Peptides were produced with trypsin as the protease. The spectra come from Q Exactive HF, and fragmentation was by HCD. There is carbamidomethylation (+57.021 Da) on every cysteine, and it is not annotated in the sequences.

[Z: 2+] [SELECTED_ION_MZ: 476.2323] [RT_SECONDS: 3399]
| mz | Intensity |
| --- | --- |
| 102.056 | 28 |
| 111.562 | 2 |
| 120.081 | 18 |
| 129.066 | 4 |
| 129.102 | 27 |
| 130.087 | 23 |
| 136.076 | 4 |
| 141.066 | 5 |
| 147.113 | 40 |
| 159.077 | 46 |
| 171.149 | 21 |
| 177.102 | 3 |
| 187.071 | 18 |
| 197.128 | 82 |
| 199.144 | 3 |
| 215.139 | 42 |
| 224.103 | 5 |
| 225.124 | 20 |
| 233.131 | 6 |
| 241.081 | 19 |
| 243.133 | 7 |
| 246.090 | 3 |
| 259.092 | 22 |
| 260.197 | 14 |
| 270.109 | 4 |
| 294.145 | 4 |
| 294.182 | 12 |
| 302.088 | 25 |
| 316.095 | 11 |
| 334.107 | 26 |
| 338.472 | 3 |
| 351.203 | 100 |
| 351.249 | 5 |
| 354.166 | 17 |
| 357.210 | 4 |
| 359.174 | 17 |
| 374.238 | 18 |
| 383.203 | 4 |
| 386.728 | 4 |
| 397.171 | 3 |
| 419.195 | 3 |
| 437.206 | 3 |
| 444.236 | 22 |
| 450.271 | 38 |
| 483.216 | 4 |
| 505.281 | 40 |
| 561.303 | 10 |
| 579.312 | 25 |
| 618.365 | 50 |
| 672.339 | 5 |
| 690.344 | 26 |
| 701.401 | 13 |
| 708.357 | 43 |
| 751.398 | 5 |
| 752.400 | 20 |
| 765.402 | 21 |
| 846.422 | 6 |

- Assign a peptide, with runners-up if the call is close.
  DAM(+15.99)IMNLK, good

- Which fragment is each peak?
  {"y5": 618.365, "a2": 159.077, "y4": 505.281, "y1": 147.113, "y1-H2O": 129.102, "b3": 334.107, "y1-NH3": 130.087, "parent-CH4SO++": 444.236, "y6": 765.402, "b2": 187.071, "y3": 374.238, "internal IMN": 359.174, "y2": 260.197, "y6-CH4SO": 701.401, "b3-H2O": 316.095, "b3-CH4SO": 270.109, "y3-NH3": 357.210, "y6++": 383.203}
Likely also present: ELEEVGFK/2 at m/z 475.74, with b2 243.133, y2 294.182, y3 351.203, y4 450.271, y5 579.312, y6 708.357